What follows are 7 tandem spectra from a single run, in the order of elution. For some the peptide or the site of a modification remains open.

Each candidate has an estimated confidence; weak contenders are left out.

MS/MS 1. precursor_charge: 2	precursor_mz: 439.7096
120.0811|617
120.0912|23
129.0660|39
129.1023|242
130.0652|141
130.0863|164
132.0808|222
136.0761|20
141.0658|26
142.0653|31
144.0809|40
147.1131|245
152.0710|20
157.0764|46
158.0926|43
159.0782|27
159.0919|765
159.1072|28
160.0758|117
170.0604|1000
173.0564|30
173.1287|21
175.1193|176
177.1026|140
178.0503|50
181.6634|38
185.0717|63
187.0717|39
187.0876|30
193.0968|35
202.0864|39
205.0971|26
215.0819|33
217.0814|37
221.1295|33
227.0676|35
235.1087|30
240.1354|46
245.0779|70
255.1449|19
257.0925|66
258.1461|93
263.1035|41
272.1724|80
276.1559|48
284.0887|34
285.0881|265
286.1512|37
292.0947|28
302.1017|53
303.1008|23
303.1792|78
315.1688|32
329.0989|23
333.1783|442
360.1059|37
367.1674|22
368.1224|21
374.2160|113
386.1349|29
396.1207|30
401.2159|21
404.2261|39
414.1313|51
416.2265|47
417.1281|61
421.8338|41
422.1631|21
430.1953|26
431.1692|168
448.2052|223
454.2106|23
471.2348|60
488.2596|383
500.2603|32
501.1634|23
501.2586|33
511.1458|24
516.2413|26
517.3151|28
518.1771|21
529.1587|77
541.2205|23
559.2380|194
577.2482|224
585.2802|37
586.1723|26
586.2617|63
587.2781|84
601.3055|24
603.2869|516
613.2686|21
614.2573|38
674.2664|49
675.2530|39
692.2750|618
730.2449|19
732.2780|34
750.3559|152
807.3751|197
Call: AGFDNAQR [99%]
Modified residues: none; Formula: C36H55N13O13; Calculated mass: 877.4042 Da; Organism: Mycobacterium tuberculosis
Annotation: immonium F 120.0811 | y5 603.2869 | y4 488.2596 | y7 807.3751 | y1 175.1193 | y6 750.3559 | y3 374.2160 | y2 303.1792 | y5-NH3 586.2617 | y4-NH3 471.2348 | y1-NH3 158.0926 | b2 129.0660 | y5-H2O 585.2802 | y2-NH3 286.1512 | y6-NH3++ 367.1674
Probably co-isolated: WDEDGEK, 2+, precursor 439.68. Ions: y1 147.1131 | y2 276.1559 | y3 333.1783 | y4 448.2052 | y5 577.2482 | y6 692.2750

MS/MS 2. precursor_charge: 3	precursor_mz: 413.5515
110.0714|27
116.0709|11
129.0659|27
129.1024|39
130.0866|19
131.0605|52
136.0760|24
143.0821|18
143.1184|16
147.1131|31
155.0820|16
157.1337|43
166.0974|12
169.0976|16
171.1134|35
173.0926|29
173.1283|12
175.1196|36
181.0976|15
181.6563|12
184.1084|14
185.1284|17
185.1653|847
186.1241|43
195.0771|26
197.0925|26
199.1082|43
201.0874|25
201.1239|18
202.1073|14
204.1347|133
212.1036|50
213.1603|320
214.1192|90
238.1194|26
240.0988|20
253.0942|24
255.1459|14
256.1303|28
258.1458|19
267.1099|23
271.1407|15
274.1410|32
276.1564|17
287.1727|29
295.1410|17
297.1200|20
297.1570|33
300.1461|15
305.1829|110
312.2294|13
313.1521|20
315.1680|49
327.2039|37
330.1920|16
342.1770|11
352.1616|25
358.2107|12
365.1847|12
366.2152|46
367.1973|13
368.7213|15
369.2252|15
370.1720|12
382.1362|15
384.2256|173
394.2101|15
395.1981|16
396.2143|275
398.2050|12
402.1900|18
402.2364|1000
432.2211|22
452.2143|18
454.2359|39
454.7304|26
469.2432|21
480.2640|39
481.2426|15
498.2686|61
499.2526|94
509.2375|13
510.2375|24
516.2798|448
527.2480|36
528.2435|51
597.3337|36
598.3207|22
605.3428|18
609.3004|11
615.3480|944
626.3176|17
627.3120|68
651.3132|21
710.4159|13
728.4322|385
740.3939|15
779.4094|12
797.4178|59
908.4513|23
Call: LAEQGLVDHEK [90%]
Modified residues: none; Formula: C53H87N15O19; Calculated mass: 1237.6303 Da; Organism: Mycobacterium tuberculosis
Annotation: b5 499.2526 | y5 627.3120 | y7 797.4178 | y4 528.2435 | a2 157.1337 | y8-H2O++ 454.2359 | y1-H2O 129.1024 | y1 147.1131 | immonium H 110.0714 | y8-NH3++ 454.7304 | y4-H2O 510.2375 | y8-NH3 908.4513 | y2-H2O 258.1458 | y1-NH3 130.0866 | y2 276.1564 | b2 185.1284 | b5-H2O 481.2426 | y6 740.3939 | y7-H2O 779.4094 | y5-H2O 609.3004
Probably co-isolated: VLVNPTGK, 2+, precursor 414.25. Ions: y2 204.1347 | b2 213.1603 | y3 305.1829 | b3 312.2294 | y4 402.2364 | y5 516.2798 | y6 615.3480 | y7 728.4322

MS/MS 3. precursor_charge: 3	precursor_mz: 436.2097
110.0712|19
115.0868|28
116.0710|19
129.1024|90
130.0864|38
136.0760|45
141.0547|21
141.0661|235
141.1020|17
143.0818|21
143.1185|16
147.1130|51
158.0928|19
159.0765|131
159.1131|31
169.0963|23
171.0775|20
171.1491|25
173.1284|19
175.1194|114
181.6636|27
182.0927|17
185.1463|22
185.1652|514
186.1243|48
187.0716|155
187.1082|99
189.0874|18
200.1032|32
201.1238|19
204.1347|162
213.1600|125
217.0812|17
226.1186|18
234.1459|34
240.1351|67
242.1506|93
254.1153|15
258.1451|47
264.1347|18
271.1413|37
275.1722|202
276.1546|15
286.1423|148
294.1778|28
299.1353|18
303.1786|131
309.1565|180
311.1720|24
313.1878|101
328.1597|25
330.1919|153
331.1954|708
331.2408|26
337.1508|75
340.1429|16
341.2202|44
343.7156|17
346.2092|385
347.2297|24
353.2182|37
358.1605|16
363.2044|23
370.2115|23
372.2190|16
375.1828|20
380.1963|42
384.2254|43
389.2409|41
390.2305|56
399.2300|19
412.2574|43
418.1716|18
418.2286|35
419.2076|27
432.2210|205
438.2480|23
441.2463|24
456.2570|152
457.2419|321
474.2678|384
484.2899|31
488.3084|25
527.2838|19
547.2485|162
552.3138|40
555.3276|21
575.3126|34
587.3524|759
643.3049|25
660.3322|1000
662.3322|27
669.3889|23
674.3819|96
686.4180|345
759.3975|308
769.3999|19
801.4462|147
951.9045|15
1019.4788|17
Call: VSTDAMM[Oxidation]AHLSK [50%]; else VSTDAM[Oxidation]MAHLSK [35%]
Same sequence; the site is what is uncertain.
Organism: Mycobacterium tuberculosis
Annotation (best match): b2 187.1082 | y1-H2O 129.1024 | y1 147.1130 | y1-NH3 130.0864 | y2 234.1459 | y4 484.2899 | a2 159.1131 | y3 347.2297 | b2-H2O 169.0963 | y5 555.3276 | immonium H 110.0712 | y9 1019.4788

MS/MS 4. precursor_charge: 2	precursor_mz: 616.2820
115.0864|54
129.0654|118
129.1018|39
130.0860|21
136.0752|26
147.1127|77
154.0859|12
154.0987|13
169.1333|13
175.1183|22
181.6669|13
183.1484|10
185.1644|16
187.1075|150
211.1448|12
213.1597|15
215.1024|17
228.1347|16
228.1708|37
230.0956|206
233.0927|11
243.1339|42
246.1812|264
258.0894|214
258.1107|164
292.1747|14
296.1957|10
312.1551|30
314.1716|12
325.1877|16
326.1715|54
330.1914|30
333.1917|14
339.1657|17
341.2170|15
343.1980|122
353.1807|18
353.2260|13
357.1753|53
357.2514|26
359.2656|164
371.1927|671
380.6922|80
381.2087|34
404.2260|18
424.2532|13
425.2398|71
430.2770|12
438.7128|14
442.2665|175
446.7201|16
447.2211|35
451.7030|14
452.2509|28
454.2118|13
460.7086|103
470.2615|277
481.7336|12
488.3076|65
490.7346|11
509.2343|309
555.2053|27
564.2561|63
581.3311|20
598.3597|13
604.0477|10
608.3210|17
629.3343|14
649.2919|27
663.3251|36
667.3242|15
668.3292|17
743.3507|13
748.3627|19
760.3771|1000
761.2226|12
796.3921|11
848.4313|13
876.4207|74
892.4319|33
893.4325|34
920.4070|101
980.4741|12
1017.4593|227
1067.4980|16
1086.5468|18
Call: DVPC[Carbamidomethyl]PVC[Carbamidomethyl]AGTR [99%]
Modified residues: carbamidomethylation on C4 and carbamidomethylation on C7; Formula: C49H82N16O17S2; Calculated mass: 1230.5485 Da; Organism: Mycobacterium tuberculosis
Annotation: y7 760.3771 | y9++ 509.2343 | y9 1017.4593 | a2 187.1075 | y8++ 460.7086 | y8 920.4070 | y7++ 380.6922 | y5 564.2561 | y6 663.3251 | b3 312.1551 | y1 175.1183 | y4 404.2260 | b2 215.1024 | y3 333.1917 | y8-H2O++ 451.7030 | VPC[Carbamidomethyl]P internal 454.2118 | y7-NH3 743.3507

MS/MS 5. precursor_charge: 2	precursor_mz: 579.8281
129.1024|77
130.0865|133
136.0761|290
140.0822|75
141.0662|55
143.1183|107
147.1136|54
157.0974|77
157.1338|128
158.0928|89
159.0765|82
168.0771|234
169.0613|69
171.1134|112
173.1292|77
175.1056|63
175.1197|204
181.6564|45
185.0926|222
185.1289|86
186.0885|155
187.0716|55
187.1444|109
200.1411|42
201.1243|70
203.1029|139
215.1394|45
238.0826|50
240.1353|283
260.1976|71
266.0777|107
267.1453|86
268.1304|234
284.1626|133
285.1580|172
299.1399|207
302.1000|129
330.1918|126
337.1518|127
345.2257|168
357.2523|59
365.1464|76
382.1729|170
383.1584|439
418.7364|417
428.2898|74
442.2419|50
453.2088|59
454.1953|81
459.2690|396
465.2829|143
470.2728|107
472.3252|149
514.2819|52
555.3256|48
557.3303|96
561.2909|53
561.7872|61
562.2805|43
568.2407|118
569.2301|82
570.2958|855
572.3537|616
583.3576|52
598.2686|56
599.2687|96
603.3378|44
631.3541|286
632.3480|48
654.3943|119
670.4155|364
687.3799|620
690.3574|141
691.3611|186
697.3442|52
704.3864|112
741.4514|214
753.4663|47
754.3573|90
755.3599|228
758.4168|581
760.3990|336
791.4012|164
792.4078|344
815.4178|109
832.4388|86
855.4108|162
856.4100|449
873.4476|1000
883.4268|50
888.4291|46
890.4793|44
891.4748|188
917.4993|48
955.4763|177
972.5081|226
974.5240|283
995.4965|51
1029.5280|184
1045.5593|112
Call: IATLESQLQR [90%]
Modified residues: none; Formula: C49H87N15O17; Calculated mass: 1157.6404 Da; Organism: Mycobacterium tuberculosis
Annotation: y6 760.3990 | y5 631.3541 | y8 974.5240 | y1 175.1197 | a2 157.1338 | y9 1045.5593 | y1-NH3 158.0928 | b2 185.1289 | y9-H2O++ 514.2819
Probably co-isolated: QGVDADINGLR, 2+, precursor 579.30. Ions: b2 186.0885 | b3 285.1580 | y3 345.2257 | y4 459.2690 | y5 572.3537 | y6 687.3799 | y7 758.4168 | y8 873.4476 | y9 972.5081

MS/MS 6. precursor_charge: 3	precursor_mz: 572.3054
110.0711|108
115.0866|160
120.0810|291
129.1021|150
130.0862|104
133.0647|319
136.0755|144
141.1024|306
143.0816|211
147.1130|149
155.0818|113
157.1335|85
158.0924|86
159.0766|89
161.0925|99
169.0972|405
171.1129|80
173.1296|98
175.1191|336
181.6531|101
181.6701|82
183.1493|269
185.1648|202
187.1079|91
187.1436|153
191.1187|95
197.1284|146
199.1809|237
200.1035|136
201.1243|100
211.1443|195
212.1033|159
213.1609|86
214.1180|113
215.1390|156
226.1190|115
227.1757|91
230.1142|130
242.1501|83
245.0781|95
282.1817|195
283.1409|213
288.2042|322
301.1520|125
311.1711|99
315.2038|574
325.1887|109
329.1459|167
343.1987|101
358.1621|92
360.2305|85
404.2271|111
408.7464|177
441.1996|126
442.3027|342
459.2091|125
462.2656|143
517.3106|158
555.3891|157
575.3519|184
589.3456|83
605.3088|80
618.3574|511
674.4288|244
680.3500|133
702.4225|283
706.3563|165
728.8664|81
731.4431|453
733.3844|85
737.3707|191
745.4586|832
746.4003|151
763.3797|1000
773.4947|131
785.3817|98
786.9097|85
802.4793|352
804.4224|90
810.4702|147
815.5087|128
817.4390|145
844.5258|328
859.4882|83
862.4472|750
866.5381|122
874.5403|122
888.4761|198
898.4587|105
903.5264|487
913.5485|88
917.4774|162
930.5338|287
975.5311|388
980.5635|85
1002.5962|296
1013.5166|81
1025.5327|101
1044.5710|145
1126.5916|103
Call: TSTTVVTHAATIDELR [90%]
Modified residues: none; Formula: C72H123N21O27; Calculated mass: 1713.8897 Da; Organism: Mycobacterium tuberculosis
Annotation: y1 175.1191 | y2 288.2042 | y8 888.4761 | y6 746.4003 | y7 817.4390 | immonium H 110.0711 | b9 898.4587 | y10 1126.5916 | y9 1025.5327 | a2 161.0925 | y1-NH3 158.0924
Probably co-isolated: VNDLM[Oxidation]LPVVK, 2+, precursor 572.33. Ions: y1 147.1130 | b2 214.1180 | b3 329.1459 | y4 442.3027 | y5 555.3891 | y6 702.4225 | y7 815.5087 | y8 930.5338 | y9 1044.5710

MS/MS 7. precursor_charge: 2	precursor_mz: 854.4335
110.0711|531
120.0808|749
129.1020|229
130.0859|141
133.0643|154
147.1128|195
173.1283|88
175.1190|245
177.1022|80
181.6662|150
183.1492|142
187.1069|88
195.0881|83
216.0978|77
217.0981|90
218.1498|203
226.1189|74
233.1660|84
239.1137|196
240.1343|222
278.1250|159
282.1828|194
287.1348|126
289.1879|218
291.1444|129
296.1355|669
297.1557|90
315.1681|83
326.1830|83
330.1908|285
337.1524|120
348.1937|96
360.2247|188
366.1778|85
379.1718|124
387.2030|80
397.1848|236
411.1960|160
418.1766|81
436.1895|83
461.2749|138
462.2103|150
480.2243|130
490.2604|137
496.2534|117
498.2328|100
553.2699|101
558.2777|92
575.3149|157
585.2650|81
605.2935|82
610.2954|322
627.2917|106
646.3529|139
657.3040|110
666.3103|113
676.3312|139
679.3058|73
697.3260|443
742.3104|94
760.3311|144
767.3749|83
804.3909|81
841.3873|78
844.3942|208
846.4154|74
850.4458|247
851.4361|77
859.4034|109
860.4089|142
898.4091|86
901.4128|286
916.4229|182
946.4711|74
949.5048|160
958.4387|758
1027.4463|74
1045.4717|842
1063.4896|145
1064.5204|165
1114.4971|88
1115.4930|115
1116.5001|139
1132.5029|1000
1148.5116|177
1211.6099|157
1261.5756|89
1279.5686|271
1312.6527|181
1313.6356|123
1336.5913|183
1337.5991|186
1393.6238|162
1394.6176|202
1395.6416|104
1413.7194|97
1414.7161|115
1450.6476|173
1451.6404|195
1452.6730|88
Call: VSLFLSDAAQADAQSGK [90%]
Modified residues: none; Formula: C73H118N20O27; Calculated mass: 1706.8475 Da; Organism: Mycobacterium tuberculosis
Annotation: immonium F 120.0808 | y1-H2O 129.1020 | y1 147.1128 | b3-H2O 282.1828 | y12 1148.5116 | y1-NH3 130.0859 | y7 676.3312 | y5 490.2604 | b2 187.1069 | y6 605.2935 | y8 804.3909 | y10 946.4711
Probably co-isolated: TGHTTFDVGFANTAAAK, 2+, precursor 854.92. Ions: y2 218.1498 | y3 289.1879 | b3 296.1355 | y4 360.2247 | b4 397.1848 | y5 461.2749 | b5 498.2328 | y6 575.3149 | y7 646.3529 | b7 760.3311 | y9 850.4458 | b8 859.4034 | b9 916.4229 | b10 1063.4896 | y12 1211.6099 | y13 1312.6527

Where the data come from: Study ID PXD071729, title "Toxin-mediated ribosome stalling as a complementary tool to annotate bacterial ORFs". The biological source of the sample is Mycobacterium tuberculosis H37Rv. The digest was prepared with trypsin. Instrument of acquisition: Orbitrap Eclipse.